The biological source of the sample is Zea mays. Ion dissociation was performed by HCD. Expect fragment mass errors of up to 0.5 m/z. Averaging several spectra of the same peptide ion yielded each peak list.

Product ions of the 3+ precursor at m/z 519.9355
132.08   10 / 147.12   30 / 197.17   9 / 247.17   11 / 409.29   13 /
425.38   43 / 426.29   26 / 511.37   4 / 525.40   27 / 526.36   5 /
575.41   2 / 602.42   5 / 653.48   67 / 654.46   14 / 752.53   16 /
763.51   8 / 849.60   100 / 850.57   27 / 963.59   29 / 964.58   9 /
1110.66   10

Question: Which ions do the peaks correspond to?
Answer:
426.29  y3
525.40  y4
653.48  y5
752.53  y6
849.60  y7
425.38  y7^2
963.59  y8
1110.66  y9
409.29  y3-NH3
526.36  y4 13C
654.46  y5 13C
850.57  y7 13C
964.58  y8 13C

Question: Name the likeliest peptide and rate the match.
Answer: NSVFFNPVQVHNR (prob. 0.99)

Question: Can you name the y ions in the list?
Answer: y3, y4, y5, y6, y7, y8 and y9.

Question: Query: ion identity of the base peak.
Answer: m/z: 849.60 | Ion: y7 | Description: the last 7 residues (PVQVHNR), charge 1+

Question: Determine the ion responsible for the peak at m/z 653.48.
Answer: The m/z 653.48 peak is y5, meaning the last 5 residues (QVHNR), charge 1+.